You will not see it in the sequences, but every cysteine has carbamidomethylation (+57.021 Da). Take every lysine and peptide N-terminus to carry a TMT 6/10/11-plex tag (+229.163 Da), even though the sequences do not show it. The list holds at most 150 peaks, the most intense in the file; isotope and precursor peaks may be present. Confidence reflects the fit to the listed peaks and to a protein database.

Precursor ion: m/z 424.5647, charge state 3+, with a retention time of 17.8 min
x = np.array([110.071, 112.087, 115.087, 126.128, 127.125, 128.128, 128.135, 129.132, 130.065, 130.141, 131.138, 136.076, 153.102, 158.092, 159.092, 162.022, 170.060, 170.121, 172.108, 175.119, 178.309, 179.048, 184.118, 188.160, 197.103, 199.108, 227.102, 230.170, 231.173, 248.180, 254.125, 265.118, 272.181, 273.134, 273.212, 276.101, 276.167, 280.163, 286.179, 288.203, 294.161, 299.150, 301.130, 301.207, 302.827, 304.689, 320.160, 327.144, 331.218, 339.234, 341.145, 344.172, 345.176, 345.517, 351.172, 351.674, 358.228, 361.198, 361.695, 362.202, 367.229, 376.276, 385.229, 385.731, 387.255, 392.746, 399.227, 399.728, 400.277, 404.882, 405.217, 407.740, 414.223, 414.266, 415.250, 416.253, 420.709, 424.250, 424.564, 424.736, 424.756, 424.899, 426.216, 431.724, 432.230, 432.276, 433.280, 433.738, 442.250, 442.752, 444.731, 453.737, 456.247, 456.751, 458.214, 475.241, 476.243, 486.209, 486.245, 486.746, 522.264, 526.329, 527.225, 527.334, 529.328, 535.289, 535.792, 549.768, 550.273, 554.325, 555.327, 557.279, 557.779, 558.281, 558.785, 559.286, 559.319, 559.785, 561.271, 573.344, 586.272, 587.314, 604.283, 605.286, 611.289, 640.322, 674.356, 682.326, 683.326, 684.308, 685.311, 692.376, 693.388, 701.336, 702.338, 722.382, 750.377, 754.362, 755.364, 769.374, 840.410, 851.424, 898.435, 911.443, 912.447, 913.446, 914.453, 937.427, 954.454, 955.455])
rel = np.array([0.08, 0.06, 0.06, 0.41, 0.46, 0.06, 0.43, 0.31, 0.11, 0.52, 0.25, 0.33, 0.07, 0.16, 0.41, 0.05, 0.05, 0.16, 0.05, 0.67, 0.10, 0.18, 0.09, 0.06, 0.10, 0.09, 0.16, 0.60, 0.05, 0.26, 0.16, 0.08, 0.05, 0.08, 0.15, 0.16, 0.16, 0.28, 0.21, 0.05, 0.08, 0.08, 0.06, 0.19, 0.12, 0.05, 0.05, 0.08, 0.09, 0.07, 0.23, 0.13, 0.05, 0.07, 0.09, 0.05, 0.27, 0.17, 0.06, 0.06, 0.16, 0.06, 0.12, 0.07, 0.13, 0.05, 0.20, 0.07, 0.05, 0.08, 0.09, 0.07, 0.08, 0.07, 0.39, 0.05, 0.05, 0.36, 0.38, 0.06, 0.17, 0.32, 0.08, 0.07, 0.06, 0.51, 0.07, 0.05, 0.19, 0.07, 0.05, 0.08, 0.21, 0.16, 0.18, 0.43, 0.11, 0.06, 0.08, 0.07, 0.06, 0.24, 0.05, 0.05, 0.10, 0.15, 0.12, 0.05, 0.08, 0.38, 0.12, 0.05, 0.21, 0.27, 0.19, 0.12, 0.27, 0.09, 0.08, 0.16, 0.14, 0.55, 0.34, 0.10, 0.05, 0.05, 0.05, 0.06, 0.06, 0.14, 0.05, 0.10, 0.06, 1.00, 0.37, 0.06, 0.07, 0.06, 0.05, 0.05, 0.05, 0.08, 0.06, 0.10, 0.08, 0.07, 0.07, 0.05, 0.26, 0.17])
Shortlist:
* AGGRPENWR (prob. 0.99)
Formula: C52[13C]4H87N18[15N]O15
Share of listed intensity explained: 55%
Organism: Mus musculus
Fragment ions: 112.087 is R-NH3 immonium, 126.128 is reporter, 127.125 is reporter, 128.128 is reporter, 128.135 is reporter, 129.132 is reporter, 130.141 is reporter, 131.138 is reporter, 158.092 is y1-NH3+, 159.092 is W immonium, 175.119 is y1+, 199.108 is internal PE-CO, 227.102 is internal PE, 230.170 is cleaved tag, 231.173 is cleaved tag M+1, 273.134 is internal NW-CO, 273.212 is a1+, 286.179 is b4++, 301.130 is internal NW, 301.207 is b1+, 341.145 is internal PEN, 344.172 is y2-NH3+, 345.176 is y2-NH3+ M+1, 351.172 is y5++, 351.674 is y5++ M+1, 358.228 is b2+, 361.198 is y2+, 362.202 is y2+ M+1, 387.255 is a3+, 399.227 is b6++, 399.728 is b6++ M+1, 415.250 is b3+, 416.253 is b3+ M+1, 420.709 is y6-NH3++, 424.564 is prec+++, 424.899 is prec+++ M+1, 456.247 is b7++, 456.751 is b7++ M+1, 458.214 is y3-NH3+, 475.241 is y3+, 476.243 is y3+ M+1, 486.245 is y8++, 486.746 is y8++ M+1, 527.225 is internal PENW, 554.325 is b4-NH3+, 555.327 is b4-NH3+ M+1, 586.272 is y4-H2O+, 604.283 is y4+, 605.286 is y4+ M+1, 683.326 is y5-H2O+, 684.308 is y5-NH3+, 685.311 is y5-NH3+ M+1, 701.336 is y5+, 702.338 is y5+ M+1, 840.410 is y6-NH3+, 914.453 is y7+, 954.454 is y8-NH3+, 955.455 is y8-NH3+ M+1

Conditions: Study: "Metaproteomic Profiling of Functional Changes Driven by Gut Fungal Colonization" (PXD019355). Biological source: Mus musculus. Digest: trypsin. Recorded with HCD fragmentation (instrument: Orbitrap Fusion Lumos).